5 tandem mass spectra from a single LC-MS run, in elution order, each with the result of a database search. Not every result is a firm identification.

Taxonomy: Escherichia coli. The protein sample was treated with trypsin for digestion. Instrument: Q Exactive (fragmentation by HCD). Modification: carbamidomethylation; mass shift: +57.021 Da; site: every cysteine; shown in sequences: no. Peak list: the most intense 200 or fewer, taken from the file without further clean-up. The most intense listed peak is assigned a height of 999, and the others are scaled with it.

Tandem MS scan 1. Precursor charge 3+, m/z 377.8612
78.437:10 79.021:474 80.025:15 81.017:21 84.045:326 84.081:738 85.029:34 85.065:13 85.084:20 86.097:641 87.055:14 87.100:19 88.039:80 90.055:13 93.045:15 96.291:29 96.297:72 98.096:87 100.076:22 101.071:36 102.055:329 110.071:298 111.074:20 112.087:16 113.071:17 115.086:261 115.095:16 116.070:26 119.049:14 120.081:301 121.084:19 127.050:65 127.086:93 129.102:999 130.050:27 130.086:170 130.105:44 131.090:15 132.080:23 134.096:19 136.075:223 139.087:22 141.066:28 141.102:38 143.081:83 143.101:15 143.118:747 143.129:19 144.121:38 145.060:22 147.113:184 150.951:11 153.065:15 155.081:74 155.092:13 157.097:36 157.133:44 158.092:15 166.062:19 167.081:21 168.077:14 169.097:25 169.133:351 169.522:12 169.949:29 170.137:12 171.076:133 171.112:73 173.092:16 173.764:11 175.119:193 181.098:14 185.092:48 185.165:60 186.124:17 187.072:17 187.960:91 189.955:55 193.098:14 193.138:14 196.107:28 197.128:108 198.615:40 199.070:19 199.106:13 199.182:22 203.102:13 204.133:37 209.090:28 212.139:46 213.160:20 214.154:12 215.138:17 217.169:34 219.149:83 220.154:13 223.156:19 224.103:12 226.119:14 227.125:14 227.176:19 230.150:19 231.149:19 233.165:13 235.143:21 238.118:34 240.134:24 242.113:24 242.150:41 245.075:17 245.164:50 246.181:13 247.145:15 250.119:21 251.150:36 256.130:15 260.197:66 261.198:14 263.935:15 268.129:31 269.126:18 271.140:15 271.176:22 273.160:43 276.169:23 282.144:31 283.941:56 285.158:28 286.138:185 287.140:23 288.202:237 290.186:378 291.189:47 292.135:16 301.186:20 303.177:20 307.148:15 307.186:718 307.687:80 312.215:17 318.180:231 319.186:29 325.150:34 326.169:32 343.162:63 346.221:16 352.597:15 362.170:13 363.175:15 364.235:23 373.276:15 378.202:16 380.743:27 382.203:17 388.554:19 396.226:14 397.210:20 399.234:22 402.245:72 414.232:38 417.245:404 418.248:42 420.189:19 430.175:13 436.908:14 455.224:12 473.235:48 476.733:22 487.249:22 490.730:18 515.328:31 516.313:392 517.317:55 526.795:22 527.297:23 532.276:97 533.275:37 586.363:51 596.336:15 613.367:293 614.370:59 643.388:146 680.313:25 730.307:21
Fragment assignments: no assignments
Leading candidate: none found

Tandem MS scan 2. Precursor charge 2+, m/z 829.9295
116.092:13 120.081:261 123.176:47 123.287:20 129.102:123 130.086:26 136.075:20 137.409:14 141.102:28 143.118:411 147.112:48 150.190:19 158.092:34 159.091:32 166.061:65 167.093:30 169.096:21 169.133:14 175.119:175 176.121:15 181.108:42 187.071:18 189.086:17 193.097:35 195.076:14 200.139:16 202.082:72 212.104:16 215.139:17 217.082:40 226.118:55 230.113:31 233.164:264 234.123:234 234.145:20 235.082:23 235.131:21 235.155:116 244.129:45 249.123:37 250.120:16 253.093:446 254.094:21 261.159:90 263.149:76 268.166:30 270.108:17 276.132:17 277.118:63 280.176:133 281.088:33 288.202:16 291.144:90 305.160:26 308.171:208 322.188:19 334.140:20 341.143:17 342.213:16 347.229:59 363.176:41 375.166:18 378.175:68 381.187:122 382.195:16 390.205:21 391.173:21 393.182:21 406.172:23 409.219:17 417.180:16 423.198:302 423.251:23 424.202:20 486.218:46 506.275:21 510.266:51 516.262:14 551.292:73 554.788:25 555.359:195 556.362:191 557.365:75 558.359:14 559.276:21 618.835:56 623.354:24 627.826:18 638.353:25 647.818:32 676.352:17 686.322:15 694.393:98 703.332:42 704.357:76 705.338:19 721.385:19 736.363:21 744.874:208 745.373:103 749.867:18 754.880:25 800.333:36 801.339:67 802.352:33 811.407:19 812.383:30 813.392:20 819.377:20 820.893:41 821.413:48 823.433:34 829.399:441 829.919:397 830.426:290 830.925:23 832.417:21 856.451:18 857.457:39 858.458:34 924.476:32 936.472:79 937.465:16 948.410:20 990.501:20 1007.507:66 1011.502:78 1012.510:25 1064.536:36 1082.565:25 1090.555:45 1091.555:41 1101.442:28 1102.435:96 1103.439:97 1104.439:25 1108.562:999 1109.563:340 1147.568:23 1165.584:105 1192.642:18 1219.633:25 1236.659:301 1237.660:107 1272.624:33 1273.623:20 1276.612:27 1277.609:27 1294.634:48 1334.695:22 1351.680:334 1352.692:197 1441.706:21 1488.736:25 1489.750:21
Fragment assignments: no assignments
Leading candidate: no reliable match

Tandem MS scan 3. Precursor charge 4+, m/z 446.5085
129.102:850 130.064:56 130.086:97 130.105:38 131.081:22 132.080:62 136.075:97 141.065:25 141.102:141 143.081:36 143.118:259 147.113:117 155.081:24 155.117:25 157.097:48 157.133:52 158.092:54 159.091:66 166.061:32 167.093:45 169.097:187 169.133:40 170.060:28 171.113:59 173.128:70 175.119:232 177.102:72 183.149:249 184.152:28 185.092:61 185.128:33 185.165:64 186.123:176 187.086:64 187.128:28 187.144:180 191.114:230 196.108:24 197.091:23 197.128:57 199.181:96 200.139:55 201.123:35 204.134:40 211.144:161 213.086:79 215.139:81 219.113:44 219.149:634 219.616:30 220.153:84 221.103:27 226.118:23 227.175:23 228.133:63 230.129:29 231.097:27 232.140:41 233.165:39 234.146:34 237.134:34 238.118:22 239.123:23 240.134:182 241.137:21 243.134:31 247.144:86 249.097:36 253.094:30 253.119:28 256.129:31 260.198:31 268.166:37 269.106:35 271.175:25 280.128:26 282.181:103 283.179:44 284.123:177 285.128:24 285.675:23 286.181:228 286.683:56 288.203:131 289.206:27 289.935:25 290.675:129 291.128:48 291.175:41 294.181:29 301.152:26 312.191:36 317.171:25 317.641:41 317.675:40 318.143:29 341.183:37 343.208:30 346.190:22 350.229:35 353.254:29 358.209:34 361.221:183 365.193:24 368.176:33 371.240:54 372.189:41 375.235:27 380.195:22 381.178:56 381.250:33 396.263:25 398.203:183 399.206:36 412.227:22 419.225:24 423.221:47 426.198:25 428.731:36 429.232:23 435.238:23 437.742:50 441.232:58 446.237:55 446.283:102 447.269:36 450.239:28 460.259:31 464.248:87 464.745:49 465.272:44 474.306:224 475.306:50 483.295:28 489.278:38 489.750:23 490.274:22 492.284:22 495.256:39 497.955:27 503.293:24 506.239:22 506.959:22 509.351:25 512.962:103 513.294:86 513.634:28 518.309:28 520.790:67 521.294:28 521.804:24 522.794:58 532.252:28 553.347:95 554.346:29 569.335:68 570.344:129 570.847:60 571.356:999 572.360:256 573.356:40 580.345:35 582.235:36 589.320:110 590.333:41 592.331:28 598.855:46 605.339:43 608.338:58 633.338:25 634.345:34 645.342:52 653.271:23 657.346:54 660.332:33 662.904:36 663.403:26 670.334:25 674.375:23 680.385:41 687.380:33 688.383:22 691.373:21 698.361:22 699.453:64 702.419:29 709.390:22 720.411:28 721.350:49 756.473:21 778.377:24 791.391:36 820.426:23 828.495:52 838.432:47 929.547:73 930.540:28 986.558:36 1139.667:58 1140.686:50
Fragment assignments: no assignments
Leading candidate: unknown

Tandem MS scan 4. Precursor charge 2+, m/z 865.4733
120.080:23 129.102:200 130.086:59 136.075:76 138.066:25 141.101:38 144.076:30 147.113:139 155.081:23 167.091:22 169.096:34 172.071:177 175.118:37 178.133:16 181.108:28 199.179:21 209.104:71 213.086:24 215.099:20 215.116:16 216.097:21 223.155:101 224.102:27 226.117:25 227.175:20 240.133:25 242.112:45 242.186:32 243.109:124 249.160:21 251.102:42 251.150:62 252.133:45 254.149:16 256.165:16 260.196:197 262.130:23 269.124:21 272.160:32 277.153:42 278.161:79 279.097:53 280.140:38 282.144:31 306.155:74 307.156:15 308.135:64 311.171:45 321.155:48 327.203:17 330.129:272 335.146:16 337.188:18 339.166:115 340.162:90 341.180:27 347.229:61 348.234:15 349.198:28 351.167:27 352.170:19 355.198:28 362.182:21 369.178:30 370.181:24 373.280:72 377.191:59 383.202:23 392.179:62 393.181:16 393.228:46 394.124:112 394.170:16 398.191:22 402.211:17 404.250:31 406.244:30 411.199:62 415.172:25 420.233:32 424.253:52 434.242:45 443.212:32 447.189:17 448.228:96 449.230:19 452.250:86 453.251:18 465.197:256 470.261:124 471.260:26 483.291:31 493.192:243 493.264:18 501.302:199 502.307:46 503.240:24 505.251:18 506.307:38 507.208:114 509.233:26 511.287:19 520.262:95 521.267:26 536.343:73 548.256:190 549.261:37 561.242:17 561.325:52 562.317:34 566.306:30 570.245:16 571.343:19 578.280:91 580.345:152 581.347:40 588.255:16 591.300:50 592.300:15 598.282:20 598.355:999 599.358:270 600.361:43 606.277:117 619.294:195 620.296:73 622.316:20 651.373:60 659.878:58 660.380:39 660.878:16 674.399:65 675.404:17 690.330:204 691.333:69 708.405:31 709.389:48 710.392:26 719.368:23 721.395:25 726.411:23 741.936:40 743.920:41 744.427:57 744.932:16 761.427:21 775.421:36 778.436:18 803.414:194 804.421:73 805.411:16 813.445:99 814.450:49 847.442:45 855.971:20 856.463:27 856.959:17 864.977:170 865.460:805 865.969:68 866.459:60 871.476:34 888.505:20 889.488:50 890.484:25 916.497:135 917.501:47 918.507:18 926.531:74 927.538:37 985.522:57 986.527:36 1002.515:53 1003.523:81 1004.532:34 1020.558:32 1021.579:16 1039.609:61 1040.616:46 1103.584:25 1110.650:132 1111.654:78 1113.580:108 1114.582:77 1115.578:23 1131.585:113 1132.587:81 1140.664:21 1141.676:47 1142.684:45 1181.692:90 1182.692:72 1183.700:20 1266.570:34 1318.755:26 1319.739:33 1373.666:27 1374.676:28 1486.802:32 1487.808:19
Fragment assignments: no assignments
Leading candidate: unidentified

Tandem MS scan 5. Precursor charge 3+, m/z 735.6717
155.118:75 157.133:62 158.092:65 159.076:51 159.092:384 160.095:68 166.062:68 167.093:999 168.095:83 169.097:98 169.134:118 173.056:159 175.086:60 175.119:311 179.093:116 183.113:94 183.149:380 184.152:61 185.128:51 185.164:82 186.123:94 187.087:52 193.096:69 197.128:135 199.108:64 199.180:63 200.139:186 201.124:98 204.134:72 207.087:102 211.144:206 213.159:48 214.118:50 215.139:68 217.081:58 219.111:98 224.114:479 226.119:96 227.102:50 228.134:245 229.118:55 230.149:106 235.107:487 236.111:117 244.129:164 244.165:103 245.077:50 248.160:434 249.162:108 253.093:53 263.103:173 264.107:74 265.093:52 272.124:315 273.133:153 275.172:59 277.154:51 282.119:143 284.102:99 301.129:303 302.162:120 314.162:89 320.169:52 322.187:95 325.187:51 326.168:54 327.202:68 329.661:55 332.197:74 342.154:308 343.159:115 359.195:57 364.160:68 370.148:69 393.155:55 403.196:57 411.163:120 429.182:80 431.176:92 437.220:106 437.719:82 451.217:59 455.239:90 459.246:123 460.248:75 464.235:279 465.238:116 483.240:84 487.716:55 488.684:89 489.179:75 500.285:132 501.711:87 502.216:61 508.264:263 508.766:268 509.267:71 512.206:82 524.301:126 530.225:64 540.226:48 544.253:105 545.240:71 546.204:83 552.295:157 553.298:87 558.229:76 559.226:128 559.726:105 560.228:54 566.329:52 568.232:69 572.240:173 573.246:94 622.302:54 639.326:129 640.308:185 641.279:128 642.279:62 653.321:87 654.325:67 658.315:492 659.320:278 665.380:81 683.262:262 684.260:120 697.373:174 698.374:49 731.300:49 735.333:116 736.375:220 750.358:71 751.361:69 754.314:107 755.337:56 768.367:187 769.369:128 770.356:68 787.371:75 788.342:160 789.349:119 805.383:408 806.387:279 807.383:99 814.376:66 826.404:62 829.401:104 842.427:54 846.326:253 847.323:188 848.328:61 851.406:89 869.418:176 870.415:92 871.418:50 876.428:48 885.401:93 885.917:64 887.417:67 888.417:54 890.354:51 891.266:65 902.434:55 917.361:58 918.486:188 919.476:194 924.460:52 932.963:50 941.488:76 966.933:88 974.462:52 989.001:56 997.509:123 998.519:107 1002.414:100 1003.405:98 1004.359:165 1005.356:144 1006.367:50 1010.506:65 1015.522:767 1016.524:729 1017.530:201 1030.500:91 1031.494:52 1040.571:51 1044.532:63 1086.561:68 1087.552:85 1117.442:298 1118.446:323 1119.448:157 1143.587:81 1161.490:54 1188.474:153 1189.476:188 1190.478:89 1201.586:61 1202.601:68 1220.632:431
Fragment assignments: no assignments
Leading candidate: no reliable match